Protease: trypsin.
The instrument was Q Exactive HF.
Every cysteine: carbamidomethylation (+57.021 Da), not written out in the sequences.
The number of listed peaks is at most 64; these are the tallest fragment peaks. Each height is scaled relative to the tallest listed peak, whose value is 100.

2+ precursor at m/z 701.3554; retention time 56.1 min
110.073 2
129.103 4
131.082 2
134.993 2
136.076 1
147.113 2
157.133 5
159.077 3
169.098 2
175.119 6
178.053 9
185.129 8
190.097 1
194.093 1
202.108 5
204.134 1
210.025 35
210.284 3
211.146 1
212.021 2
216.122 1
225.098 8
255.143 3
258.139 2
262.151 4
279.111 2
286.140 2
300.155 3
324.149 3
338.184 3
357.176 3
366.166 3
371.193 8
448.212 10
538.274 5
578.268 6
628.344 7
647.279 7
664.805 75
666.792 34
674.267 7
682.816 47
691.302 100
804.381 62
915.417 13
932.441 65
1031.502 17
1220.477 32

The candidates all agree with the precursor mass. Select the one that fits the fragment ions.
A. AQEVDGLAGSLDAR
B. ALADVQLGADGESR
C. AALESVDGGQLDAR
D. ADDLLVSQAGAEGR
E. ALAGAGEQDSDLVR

The answer is B. Count the b and y ions that match: 1 for A, 9 for B, 1 for C, 1 for D and 2 for E.

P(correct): 98%
Assigned peaks:
- y1, 175.119
- y2, 262.151
- y4, 448.212
- y7, 691.302
- y8, 804.381
- y9, 932.441
- y10, 1031.502
- b2, 185.129
- b4, 371.193
- y7-NH3, 674.267
- y9-NH3, 915.417
- a2, 157.133
- int(ADV), 286.140
- int(LAD), 300.155
- int(LGAD), 357.176